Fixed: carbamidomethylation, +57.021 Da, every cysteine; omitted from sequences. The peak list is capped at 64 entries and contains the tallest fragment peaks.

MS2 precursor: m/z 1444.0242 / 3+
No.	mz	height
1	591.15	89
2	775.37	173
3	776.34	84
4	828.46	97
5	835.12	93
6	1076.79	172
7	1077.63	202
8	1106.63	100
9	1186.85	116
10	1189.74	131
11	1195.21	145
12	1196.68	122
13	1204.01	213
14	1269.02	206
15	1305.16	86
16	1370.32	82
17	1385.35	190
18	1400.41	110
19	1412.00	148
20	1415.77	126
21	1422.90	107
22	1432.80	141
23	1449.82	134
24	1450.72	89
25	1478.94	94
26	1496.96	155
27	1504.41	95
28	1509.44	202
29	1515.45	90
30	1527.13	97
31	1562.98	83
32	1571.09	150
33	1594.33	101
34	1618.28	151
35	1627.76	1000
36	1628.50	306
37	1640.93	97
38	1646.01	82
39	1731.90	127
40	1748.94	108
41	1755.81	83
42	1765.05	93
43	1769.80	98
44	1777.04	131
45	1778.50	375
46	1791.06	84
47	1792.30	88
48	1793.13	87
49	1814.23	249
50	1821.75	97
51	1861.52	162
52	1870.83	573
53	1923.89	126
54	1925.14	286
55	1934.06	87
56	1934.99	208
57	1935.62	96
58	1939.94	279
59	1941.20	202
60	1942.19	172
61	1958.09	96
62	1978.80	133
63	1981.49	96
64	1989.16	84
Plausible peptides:
#1 TTDVTGIIHLPEGVEMVMPGDN(deam)TEM(ox)N(deam)VELISTIAIEEGTR (confidence 0.50)
#2 TTDVTGIIHLPEGVEMVM(ox)PGDN(deam)TEMN(deam)VELISTIAIEEGTR (confidence 0.15)
#3 TTDVTGIIHLPEGVEM(ox)VMPGDN(deam)TEMN(deam)VELISTIAIEEGTR (confidence 0.10)
#4 TTDVTGIIHLPEGVEMVMP(ox)GDN(deam)TEMN(deam)VELISTIAIEEGTR (confidence 0.05)
The doubt is over which residue is modified.
Source protein: Elongation factor Tu (tuf, P33166); Protein positions: 337-376; Organism: Bacillus subtilis
Fragment annotation (first sequence):
591.15 → y(5)
775.37 → y(7)
776.34 → y(7)+i
1076.79 → y(10)
1189.74 → y(11)
1195.21 → y(22)-18^2
1204.01 → y(22)^2
1415.77 → b(14)-18
1527.13 → y(28)^2
1562.98 → b(15) or b(29)-17^2
1571.09 → b(29)^2
1627.76 → b(30)^2
1646.01 → y(15)
1778.50 → b(33)^2
1814.23 → b(34)^2
1821.75 → y(33)^2
1861.52 → b(35)-18^2
1870.83 → b(35)^2
1923.89 → b(18)
1934.99 → b(36)^2

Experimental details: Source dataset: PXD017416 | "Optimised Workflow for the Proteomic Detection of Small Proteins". organism=Bacillus subtilis subsp. subtilis str. 168. Digest: trypsin. Tandem mass spectra were obtained by CID. Fragment masses are of low resolution, good to about 0.5 m/z.